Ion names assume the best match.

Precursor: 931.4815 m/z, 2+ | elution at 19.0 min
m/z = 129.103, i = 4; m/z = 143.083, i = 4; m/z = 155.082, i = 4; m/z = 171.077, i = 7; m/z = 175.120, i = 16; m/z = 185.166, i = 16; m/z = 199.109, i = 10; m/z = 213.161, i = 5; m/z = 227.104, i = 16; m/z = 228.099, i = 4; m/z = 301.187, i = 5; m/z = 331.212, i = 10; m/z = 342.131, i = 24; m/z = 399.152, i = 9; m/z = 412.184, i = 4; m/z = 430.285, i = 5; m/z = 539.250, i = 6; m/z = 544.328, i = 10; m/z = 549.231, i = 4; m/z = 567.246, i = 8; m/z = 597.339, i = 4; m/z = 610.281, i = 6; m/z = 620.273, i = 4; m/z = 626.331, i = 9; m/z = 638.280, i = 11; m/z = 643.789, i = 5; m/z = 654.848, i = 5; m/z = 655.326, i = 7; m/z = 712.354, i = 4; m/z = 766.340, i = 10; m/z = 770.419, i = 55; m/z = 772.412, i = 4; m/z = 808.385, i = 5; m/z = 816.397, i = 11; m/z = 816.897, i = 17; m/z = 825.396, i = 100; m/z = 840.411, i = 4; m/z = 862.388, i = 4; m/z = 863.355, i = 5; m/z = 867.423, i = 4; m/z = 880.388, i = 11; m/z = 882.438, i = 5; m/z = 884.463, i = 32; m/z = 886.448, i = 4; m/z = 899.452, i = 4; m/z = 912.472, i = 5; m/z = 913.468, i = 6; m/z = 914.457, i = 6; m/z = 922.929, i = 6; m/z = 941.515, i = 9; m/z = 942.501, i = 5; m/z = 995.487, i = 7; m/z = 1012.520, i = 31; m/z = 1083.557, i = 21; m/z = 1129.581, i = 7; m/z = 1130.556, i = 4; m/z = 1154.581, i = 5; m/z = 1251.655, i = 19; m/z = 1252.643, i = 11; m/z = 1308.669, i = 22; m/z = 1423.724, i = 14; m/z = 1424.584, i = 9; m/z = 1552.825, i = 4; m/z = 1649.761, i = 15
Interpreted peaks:
mz,ion
143.083,AA internal
155.082,GP internal
175.120,y1
185.166,a2
199.109,PE-CO internal
213.161,b2
227.104,PE internal
331.212,y2
342.131,PED internal
399.152,PEDG internal
430.285,y3
544.328,y4
567.246,PEDGPA internal
626.331,y11^2+
654.848,y12^2+
712.354,y13^2+
770.419,y6
816.397,y15-H2O^2+
816.897,y15-NH3^2+
825.396,y15^2+
867.423,y7-NH3
884.463,y7
995.487,y8-NH3
1012.520,y8
1083.557,y9
1154.581,y10
1251.655,y11
1308.669,y12
1423.724,y13
Leading candidate: VIPEDGPAAQNPENVK[Formyl]R - highly likely
Calculated monoisotopic mass: 1860.9330 Da | Error: +8.3 ppm | Bond coverage: 13 of 16 | Protein: 2-oxoglutarate dehydrogenase complex component E1 (OGDH, Q02218) | Precursor neutral mass: 1860.948 Da | Residues the ladder does not order: V1-I2, P3-E4, P12-E13

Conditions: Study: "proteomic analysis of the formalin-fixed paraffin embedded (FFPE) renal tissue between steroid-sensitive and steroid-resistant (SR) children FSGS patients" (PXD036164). Material from Homo sapiens was analysed. The sample: material: kidney biopsy, formalin-fixed paraffin-embedded; clinical group: focal segmental glomerulosclerosis (children). Enzyme: trypsin. Peptides were fragmented with HCD and the spectra were recorded on Q Exactive HF.